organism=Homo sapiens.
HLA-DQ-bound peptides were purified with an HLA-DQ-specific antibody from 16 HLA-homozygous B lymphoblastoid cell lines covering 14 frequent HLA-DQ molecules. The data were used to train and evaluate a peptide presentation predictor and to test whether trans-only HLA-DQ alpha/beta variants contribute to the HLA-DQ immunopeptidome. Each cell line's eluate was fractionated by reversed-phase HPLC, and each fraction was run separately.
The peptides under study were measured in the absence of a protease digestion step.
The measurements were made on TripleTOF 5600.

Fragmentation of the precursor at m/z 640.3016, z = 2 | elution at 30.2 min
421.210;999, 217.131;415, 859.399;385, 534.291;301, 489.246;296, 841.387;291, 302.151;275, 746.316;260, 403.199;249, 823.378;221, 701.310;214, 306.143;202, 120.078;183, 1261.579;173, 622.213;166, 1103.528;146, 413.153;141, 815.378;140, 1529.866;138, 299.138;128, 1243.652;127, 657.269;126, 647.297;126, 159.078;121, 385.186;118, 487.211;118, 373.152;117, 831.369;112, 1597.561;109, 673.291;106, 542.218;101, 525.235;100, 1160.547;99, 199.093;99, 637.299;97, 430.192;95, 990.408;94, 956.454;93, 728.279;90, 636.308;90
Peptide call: WGEGSSAAIPFGT
Est. probability: 99%
Could also be: none in contention
Formula: C58H82N14O19 | Backbone bonds with an ion: 6 of 12 | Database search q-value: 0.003 | Protein match: Transmembrane 9 superfamily member 2 (TM9SF2, Q99805) | Protein positions: 457-469 | Organism: Homo sapiens | Residues whose order the peaks leave open: W1-E3, G4-A8
Fragment assignments: 421.210 = y4 | 859.399 = b9 | 534.291 = y5 | 841.387 = b9-H2O | 302.151 = internal PFG | 746.316 = b8 | 403.199 = y4-H2O | 306.143 = y3-H2O | 1103.528 = b11 | 657.269 = b7-H2O | 159.078 = y2-H2O | 373.152 = b3 | 1160.547 = b12 | 956.454 = b10